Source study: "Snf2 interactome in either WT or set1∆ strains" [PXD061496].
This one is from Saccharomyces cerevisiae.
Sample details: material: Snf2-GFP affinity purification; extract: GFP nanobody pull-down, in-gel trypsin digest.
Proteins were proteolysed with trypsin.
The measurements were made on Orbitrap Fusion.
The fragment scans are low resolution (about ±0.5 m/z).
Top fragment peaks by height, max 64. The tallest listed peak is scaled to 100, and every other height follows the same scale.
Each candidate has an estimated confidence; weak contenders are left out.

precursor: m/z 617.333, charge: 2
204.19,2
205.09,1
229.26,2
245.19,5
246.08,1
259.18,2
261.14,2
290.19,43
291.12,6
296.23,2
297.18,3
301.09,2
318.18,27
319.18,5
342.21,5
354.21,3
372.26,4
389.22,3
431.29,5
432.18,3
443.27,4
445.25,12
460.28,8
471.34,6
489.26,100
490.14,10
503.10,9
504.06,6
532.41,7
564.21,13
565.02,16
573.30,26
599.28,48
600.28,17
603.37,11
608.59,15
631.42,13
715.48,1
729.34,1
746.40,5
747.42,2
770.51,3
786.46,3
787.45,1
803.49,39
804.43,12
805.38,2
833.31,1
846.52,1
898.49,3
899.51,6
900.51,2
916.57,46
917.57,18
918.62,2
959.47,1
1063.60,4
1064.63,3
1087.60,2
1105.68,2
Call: (cam)-LFIGDQNNKK - 0.75
Neutral mass: 1232.651 Da
Fragment matches: y3 at 389.22; y5 at 631.42; y6 at 746.40; y7 at 803.49; y8 at 916.57; y9 at 1063.60; y9^2 at 532.41; b2 at 318.18; b3 at 431.29; b5 at 603.37; b8 at 959.47; b9 at 1087.60; y3-NH3 at 372.26; y7-NH3 at 786.46; y8-H2O at 898.49; y8-NH3 at 899.51; b4-NH3 at 471.34; a2 at 290.19; a4 at 460.28; parent-H2O^2 at 608.59; y6+i at 747.42; y7-NH3+i at 787.45; y7+i at 804.43; y8-NH3+i at 900.51; y8+i at 917.57; y9+i at 1064.63